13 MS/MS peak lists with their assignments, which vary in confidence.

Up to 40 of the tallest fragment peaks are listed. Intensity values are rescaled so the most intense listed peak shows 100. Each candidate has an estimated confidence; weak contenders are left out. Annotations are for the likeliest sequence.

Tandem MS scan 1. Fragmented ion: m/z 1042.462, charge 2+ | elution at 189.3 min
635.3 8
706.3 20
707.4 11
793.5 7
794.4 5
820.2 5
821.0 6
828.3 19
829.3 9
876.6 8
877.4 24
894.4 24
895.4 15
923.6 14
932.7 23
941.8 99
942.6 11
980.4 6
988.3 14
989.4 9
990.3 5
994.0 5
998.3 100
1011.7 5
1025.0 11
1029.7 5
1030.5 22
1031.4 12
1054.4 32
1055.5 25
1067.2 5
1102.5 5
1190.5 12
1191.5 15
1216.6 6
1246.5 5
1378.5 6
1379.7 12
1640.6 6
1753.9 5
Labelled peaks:
1030.5 y9+
1190.5 y10+
1378.5 y12+
635.3 b3+
706.3 b4+
793.5 b5+
894.4 b6+
1054.4 b7+
876.6 b6-H2O+
877.4 b6-NH3+
707.4 b4+ iso1
895.4 b6+ iso1
1031.4 y9+ iso1
1055.5 b7+ iso1
Peptide call: (+229.16)-EEFASTC(+57.02)PDDEEIELA (0.90)
Matched intensity: 36% | Termini: one end was not made by the enzyme

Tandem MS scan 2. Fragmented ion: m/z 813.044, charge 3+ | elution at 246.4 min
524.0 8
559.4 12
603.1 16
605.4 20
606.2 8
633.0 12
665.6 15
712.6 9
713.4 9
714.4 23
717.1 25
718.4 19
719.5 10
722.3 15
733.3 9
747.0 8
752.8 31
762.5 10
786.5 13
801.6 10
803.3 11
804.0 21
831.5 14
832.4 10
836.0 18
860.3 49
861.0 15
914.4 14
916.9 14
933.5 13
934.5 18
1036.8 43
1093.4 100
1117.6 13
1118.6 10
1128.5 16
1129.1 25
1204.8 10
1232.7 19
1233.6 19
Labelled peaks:
914.4 y8+
1117.6 b9+
633.0 b10++
762.5 b12++
836.0 b13++
1036.8 b17++
1093.4 b18++
1128.5 b19++
1118.6 b9+ iso1
Peptide call: (+229.16)-VPAFEGDDGFC(+57.02)VFESNAIAY (0.60)

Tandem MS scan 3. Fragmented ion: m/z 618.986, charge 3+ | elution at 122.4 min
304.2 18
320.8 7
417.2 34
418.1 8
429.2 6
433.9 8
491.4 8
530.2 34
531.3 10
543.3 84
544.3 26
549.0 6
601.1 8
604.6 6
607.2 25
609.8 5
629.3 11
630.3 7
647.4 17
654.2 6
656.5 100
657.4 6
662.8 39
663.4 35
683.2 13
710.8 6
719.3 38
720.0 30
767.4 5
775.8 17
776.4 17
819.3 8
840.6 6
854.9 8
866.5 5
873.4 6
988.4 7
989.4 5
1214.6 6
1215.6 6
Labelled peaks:
304.2 y2+
417.2 y3+
530.2 y4+
629.3 y5+
873.4 y7+
988.4 y8+
1214.6 y10+
656.5 y11++
429.2 b2+
543.3 b3+
866.5 b6+
433.9 b6++
491.4 b7++
549.0 b8++
662.8 b10++
775.8 b12++
840.6 b13++
647.4 y11-H2O++
719.3 b11++ or b5-H2O+
418.1 y3+ iso1
531.3 y4+ iso1
544.3 b3+ iso1
989.4 y8+ iso1
Peptide call: (+229.16)-AQNPPEDDEVLIER as its M+1 isotope (0.99)
Matched intensity: 72%

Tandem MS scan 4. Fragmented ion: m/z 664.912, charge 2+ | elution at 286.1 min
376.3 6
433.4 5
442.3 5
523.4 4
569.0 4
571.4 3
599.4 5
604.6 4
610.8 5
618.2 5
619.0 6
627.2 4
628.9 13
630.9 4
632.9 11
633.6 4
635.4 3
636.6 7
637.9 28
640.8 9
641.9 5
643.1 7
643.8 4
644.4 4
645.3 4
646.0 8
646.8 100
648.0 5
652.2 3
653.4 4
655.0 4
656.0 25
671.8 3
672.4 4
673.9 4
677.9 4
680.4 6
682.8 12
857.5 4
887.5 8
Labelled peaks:
376.3 y1+
433.4 y2+
887.5 y6+
442.3 b2+
656.0 prec-H2O++
Peptide call: (+229.16)-VLDEPIGK(+229.16) (0.50)

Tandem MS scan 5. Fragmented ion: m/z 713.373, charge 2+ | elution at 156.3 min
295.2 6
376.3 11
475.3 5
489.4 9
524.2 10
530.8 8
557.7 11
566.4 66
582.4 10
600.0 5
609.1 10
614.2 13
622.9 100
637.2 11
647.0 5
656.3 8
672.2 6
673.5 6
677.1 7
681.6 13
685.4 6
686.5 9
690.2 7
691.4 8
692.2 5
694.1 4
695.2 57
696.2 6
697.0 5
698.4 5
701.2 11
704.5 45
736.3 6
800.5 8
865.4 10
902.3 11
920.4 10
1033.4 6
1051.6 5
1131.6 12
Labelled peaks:
295.2 y2+
1131.6 b9+
704.5 prec-H2O++
Peptide call: (+229.16)-DTTSLNQAALY (0.50)

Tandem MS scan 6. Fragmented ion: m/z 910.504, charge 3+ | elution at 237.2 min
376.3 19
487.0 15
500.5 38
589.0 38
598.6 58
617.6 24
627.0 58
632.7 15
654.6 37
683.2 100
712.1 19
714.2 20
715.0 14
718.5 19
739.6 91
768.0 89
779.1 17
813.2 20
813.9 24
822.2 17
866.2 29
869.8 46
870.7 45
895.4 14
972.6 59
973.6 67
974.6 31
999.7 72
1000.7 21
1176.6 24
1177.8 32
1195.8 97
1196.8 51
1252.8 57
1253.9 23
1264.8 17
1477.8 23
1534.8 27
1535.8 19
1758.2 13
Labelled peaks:
376.3 y1+
617.6 y4+
718.5 y5+
999.7 y8+
500.5 y8++
1195.8 y10+
598.6 y10++
1252.8 y11+
627.0 y11++
712.1 y13++
869.8 y16++
895.4 b6+
1176.6 b9+
589.0 b9++
683.2 b11++
1477.8 b12+
739.6 b12++
1534.8 b13+
768.0 b13++
866.2 b15++
1000.7 y8+ iso1
1196.8 y10+ iso1
1253.9 y11+ iso1
1535.8 b13+ iso1
Peptide call: (+229.16)-FVSGC(+57.02)DPAIMGIGPVPAITGALK(+229.16) (0.99)
Matched intensity: 71% | Termini: one end was not made by the enzyme

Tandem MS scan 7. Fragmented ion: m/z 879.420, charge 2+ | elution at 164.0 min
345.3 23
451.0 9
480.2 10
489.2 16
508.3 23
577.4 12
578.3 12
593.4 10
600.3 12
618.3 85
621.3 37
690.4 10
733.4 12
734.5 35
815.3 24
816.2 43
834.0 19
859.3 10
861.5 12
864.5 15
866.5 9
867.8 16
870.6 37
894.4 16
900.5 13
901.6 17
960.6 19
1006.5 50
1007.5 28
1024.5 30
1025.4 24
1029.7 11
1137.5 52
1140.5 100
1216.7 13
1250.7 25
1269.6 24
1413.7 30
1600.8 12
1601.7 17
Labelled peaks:
489.2 y4+
618.3 y5+
733.4 y6+
864.5 y7+
1024.5 y8+
1137.5 y9+
1250.7 y10+
1413.7 y11+
345.3 b1+
508.3 b2+
621.3 b3+
734.5 b4+
894.4 b5+
1140.5 b7+
1269.6 b8+
600.3 y5-H2O+
480.2 a2+
593.4 a3+
866.5 a5+
870.6 prec-H2O++
1025.4 y8+ iso1
Peptide call: (+229.16)-DYILC(+57.02)MDESNLR (0.99)
Matched intensity: 64% | Termini: one end was not made by the enzyme

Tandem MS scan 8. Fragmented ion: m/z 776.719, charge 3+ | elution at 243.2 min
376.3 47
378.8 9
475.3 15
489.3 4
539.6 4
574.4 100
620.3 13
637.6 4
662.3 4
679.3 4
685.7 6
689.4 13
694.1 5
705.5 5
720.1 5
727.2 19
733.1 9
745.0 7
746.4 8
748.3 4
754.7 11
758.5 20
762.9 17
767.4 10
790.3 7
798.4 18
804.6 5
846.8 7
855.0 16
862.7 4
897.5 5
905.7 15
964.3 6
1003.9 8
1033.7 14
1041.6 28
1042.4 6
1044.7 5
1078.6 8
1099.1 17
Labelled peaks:
620.3 y5+
804.6 y7+
1078.6 b7+
727.2 b10++
762.9 b11++
798.4 b12++
855.0 b13++
905.7 b14++
1033.7 b16++
1099.1 b17++
Peptide call: (+229.16)-LLTM(+15.99)EMNPDYAAITQQML (0.60) or (+229.16)-LLTMEM(+15.99)NPDYAAITQQML (0.25)
These differ only in where the modification sits.

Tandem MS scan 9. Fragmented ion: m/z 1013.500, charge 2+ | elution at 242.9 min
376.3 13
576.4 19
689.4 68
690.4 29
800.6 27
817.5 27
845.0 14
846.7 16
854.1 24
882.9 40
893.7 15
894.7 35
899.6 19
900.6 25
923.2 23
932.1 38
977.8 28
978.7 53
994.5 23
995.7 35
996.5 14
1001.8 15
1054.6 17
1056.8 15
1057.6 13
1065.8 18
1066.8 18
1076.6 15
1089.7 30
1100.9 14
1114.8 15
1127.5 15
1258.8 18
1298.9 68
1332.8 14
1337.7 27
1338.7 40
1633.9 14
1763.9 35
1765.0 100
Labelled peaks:
1127.5 y9+
1337.7 y11+
576.4 b3+
689.4 b4+
899.6 b6+
1114.8 b8+
1763.9 b13+
376.3 y3-H2O+
1338.7 b10-H2O+
690.4 b4+ iso1
Peptide call: (+229.16)-C(+57.02)SVLPLSQNQEFMPF (0.85)
Matched intensity: 26% | Termini: one end was not made by the enzyme

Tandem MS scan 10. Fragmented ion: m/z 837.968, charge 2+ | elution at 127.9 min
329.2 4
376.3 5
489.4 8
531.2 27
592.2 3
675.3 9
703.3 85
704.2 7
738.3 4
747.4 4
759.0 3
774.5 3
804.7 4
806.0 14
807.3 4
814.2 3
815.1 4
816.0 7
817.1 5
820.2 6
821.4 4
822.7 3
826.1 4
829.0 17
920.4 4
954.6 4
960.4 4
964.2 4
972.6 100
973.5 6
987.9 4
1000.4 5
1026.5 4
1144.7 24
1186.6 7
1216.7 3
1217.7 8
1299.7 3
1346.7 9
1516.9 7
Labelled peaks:
376.3 y1+
489.4 y2+
774.5 y5+
972.6 y7+
1144.7 y9+
1346.7 y11+
329.2 b1+
531.2 b3+
703.3 b5+
1000.4 b8+
1186.6 b10+
1299.7 b11+
954.6 y7-H2O+
675.3 y4+ or a5+
829.0 prec-H2O++
704.2 b5+ iso1
973.5 y7+ iso1
Peptide call: (+229.16)-VSDGDPTVGELK(+229.16) (0.99)
Matched intensity: 75% | Termini: one end was not made by the enzyme

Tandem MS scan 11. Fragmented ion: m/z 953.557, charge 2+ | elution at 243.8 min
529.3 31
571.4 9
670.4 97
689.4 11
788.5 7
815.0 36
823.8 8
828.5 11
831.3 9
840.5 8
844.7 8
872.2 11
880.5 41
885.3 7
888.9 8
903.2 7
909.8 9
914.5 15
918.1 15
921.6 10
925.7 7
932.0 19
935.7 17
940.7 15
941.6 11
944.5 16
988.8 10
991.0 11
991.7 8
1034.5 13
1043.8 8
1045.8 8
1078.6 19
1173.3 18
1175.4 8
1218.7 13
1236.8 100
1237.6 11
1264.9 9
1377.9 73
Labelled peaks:
529.3 y5+
828.5 y8+
941.6 y9+
1236.8 y12+
571.4 b3+
670.4 b4+
1078.6 b8+
1264.9 b10+
1377.9 b11+
1218.7 y12-H2O+
944.5 prec-H2O++
1237.6 y12+ iso1
Peptide call: (+229.16)-VELVPPTLGEIPTAIQ (0.90)
Matched intensity: 53% | Termini: one end was not made by the enzyme

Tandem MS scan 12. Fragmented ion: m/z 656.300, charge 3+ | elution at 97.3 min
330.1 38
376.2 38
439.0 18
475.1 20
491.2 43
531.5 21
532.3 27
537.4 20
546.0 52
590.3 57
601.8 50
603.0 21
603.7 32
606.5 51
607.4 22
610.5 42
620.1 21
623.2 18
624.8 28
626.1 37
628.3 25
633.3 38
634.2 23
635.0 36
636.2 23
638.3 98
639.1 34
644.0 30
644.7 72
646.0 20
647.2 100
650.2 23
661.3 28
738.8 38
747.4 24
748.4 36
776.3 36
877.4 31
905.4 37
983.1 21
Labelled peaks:
376.2 y1+
748.4 y4+
877.4 y5+
475.1 y6++
590.3 b3+
661.3 b4+
776.3 b5+
905.4 b6+
546.0 b8++
610.5 b9++
491.2 y2+ or b2+
738.8 y11++ or b11++
Peptide call: (+229.16)-TC(+57.02)VADENAEN(-17.03)C(+57.02)DK(+229.16) (0.65)

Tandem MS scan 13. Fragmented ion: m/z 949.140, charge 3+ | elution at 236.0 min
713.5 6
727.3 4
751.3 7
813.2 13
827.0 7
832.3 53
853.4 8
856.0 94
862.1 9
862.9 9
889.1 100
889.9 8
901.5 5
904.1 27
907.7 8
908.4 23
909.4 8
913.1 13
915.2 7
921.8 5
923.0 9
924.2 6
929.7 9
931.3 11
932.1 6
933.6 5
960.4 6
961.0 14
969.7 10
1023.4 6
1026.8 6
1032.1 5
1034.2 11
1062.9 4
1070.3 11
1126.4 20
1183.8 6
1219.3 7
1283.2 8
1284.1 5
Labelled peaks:
908.4 y9+
827.0 b12++
862.9 b13++
913.1 b14++
969.7 b15++
1034.2 b16++
1126.4 b18++
1183.8 b19++
1219.3 b20++
1283.2 b22++
904.1 b14-H2O++
909.4 y9+ iso1
Peptide call: (+229.16)-LADVMEQHQEELATIEALDAGAVY (0.85)
Matched intensity: 26% | Termini: one end was not made by the enzyme

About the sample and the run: The analysed material came from Rattus norvegicus. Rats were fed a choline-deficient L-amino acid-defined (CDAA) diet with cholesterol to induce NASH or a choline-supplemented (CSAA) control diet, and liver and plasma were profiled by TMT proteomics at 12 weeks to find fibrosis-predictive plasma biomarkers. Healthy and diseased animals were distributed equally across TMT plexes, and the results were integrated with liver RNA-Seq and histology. Conditions of this sample: strain: Han Wistar (RjHan:WI); time: 12 weeks on diet; diet: CDAA and CSAA animals mixed in one TMT plex. enzyme=trypsin. Which instrument and fragmentation? Orbitrap Fusion Lumos and CID. Fragments were measured at unit resolution, so match them within 0.5 m/z.